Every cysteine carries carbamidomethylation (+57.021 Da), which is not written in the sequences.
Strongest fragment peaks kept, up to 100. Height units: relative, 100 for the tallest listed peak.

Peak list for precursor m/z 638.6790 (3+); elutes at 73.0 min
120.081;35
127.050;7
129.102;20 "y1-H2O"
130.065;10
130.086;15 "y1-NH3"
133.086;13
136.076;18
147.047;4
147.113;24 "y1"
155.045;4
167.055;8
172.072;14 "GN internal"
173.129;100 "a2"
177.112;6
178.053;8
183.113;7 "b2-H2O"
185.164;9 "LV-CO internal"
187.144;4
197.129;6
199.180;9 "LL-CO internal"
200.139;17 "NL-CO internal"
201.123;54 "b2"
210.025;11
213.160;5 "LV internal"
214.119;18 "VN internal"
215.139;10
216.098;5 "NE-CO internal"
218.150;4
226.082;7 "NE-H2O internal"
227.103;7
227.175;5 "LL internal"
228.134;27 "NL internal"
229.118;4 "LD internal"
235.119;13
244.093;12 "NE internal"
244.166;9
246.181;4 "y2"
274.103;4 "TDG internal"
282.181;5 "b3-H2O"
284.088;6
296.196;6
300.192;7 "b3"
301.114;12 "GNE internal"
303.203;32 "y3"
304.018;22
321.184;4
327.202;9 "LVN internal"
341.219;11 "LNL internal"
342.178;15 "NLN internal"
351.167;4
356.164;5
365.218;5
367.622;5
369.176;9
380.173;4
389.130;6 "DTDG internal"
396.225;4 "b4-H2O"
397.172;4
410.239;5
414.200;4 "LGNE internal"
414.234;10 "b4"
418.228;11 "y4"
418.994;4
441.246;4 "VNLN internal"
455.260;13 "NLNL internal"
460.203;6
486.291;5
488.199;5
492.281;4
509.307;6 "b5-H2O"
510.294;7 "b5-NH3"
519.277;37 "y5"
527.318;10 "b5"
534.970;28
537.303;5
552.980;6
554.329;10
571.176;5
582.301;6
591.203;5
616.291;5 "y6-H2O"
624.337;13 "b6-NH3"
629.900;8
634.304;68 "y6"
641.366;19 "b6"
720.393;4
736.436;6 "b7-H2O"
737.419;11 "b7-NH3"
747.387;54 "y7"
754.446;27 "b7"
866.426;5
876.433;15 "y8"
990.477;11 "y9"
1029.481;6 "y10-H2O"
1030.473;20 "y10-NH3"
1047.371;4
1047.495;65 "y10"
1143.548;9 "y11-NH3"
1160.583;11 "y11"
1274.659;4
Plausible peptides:
  SLVNLNLLGNELDTDGVK [almost certain, 99%]
Modified residues: none
Error: +2.4 ppm
Cleavages seen: 16 of 17
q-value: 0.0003
Organism: Homo sapiens
Residues the ladder does not order: S1-L2

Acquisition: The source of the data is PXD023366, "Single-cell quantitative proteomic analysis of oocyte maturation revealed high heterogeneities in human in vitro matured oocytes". Sample species: Homo sapiens. Sample details: material: oocyte (single cell); time: metaphase II; treatment: in vitro maturation. Proteolytic enzyme: trypsin. Instrument: Q Exactive HF (fragmentation by HCD).